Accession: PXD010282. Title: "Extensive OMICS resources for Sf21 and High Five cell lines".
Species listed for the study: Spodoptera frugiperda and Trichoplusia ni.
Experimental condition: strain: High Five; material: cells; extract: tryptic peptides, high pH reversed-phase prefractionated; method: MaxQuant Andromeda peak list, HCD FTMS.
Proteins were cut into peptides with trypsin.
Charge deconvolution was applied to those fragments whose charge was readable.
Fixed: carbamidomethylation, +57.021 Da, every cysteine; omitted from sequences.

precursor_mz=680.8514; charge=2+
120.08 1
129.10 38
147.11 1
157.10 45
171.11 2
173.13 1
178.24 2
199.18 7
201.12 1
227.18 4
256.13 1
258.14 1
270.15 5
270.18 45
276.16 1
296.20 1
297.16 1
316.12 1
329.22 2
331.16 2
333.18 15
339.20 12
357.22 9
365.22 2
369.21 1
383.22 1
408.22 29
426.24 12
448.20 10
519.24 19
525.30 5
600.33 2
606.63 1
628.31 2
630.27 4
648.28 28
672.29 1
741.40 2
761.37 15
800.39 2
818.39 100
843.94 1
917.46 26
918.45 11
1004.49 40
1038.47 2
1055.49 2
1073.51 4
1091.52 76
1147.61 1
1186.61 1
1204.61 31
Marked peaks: 147.11 [y1], 276.16 [y2], 333.18 [y3], 448.20 [y4], 519.24 [y5], 648.28 [y6], 761.37 [y7], 818.39 [y8], 917.46 [y9], 1004.49 [y10], 1091.52 [y11], 1204.61 [y12], 157.10 [b1], 270.18 [b2], 357.22 [b3], 600.33 [b6], 258.14 [y2-18], 630.27 [y6-18], 800.39 [y8-18], 1073.51 [y11-18], 1186.61 [y12-18], 339.20 [b3-18], 426.24 [b4-18], 525.30 [b5-18], 129.10 [a1], 329.22 [a3], 171.11 [int(GI)], 173.13 [int(LS-28)], 201.12 [int(LS)], 316.12 [int(EAD)], 331.16 [int(SSVG)]
Potential peptides:
* [Carbamyl]-ILSSVGIEADGEK: probable, 85%
* something unlisted: outside chance, 15%
PTMs: carbamylation on the N-terminus
Mass error: +0.1 ppm